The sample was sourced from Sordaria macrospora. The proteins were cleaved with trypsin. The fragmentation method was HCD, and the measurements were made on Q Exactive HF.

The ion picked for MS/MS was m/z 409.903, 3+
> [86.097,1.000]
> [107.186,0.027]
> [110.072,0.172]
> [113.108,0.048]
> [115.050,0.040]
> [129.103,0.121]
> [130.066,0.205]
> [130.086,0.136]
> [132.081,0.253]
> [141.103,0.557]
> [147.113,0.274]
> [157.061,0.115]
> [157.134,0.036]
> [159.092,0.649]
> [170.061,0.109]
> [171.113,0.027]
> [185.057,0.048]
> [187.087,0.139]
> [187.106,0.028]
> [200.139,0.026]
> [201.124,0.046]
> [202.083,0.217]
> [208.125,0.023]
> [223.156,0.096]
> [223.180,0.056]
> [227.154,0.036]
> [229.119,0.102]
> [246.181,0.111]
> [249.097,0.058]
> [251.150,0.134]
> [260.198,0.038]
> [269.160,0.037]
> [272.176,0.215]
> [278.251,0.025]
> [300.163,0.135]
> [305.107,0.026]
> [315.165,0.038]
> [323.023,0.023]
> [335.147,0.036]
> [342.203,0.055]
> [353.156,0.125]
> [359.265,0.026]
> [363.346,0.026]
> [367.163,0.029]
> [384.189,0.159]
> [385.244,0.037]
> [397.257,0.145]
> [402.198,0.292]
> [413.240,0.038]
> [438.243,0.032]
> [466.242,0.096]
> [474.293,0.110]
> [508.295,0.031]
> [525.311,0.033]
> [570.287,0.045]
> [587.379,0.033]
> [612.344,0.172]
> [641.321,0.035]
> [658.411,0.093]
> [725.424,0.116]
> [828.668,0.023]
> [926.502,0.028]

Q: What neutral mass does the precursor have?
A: By the relation M = (m/z − 1.00728) × 3, M is 1226.687 Da.

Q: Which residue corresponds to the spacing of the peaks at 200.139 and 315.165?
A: It works out to 115.026, which fits aspartate (D) (residue mass 115.027).

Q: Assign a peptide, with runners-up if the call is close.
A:
1. KADSPAALDLVK 99%

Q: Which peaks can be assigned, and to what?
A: 147.113 (y1 +K) | 246.181 (y2 +V) | 359.265 (y3 +L) | 474.293 (y4 +D) | 587.379 (y5 +L) | 658.411 (y6 +A) | 200.139 (b2 +KA) | 315.165 (b3 +D) | 402.198 (b4 +S) | 570.287 (b6 +PA) | 641.321 (b7 +A) | 129.103 (y1-18) | 130.086 (y1-17) | 384.189 (b4-18) | 342.203 (internal LDL) | 413.240 (internal ALDL) | 86.097 (Imm-L/I)

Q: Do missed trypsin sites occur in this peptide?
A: Cleavage was missed after K1, for a total of 1.

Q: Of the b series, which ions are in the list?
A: b2, b3, b4, b6 and b7.

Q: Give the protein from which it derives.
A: NmrA-like domain-containing protein (SMACR_07756, A0A8S8ZQV8), residues 50 to 61.

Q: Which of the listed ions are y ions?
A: y1, y2, y3, y4, y5 and y6.